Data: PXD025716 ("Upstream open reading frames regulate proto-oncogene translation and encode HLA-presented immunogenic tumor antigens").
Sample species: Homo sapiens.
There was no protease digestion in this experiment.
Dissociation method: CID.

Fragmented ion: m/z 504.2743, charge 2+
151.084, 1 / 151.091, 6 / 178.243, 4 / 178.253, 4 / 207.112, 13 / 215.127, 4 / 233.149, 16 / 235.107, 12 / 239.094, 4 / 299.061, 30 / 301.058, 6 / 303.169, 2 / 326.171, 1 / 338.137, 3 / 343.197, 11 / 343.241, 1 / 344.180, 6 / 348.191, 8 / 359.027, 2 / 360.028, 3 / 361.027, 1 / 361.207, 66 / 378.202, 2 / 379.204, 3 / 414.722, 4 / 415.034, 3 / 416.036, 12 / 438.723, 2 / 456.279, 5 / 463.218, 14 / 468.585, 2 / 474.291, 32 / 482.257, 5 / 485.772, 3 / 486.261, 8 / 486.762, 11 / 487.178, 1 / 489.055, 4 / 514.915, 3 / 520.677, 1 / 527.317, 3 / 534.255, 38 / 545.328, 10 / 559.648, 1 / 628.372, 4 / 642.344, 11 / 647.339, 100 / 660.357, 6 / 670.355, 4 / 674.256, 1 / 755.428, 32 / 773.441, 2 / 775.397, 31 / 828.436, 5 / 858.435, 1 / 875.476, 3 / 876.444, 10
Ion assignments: 233.15 [y2] | 361.21 [y3] | 474.29 [y4] | 545.33 [y5] | 660.36 [y6] | 773.44 [y7] | 235.11 [b2] | 348.19 [b3] | 463.22 [b4] | 534.26 [b5] | 647.34 [b6] | 775.40 [b7] | 876.44 [b8] | 343.20 [y3-H2O] | 344.18 [y3-NH3] | 456.28 [y4-H2O] | 527.32 [y5-H2O] | 642.34 [y6-H2O] | 755.43 [y7-H2O] | 858.44 [b8-H2O] | 207.11 [a2]
Leading candidate: AYLDALQTL (confidence 99%)
Formula: C46H74N10O15
Theoretical neutral mass: 1006.5335 Da
Explained intensity: 74%
Bonds covered: 7 of 8
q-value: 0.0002
From protein: KAT8 regulatory NSL complex subunit 3 (KANSL3, Q9P2N6)
Residues whose order the peaks leave open: A1-Y2